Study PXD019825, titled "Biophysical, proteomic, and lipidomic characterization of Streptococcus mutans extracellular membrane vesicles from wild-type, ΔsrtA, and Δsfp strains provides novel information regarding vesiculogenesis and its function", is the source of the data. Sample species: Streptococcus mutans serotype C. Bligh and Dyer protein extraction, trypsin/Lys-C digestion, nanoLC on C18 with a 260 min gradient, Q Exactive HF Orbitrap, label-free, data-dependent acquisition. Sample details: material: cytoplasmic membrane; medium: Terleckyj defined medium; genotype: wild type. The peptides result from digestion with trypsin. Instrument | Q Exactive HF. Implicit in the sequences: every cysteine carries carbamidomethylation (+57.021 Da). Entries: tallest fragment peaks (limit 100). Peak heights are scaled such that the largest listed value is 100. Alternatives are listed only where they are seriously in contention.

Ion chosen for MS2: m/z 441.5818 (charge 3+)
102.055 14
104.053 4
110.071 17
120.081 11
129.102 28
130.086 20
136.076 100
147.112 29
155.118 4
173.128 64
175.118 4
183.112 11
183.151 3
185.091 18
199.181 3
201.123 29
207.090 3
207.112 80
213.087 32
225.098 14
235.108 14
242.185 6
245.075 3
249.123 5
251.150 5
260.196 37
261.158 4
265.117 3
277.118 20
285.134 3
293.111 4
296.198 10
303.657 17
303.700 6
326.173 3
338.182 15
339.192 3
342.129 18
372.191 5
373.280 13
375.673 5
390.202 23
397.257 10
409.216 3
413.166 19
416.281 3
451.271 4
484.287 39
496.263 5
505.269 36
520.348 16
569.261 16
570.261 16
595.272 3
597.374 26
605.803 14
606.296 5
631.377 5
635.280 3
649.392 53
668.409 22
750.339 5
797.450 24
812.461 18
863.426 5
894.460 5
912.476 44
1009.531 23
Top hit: LSLPDEAISHLK
Est. probability: 0.99
Alternatives: none in contention
Chemical formula: C59H99N15O19
Mass error: -0.4 ppm
Share of listed intensity explained: 49%
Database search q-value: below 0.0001
From protein: phosphoenolpyruvate carboxykinase (ATP) (IGS65_001645, A0AAX1K3W5)
Observed mass: 1321.724 Da
Order taken from the database: L1-S2
Ions assigned:
mz,ion
102.055,immonium E
110.071,immonium H
129.102,y1-H2O
130.086,y1-NH3
147.112,y1
173.128,a2
183.112,b2-H2O
201.123,b2
242.185,y2-H2O
260.196,y2
296.198,b3-H2O
326.173,int(LPD)
338.182,int(ISH)
342.129,int(PDE)
397.257,y3
413.166,int(PDEA)
484.287,y4
496.263,y9-H2O++
505.269,y9++
597.374,y5
668.409,y6
797.450,y7
894.460,y8-H2O
912.476,y8
1009.531,y9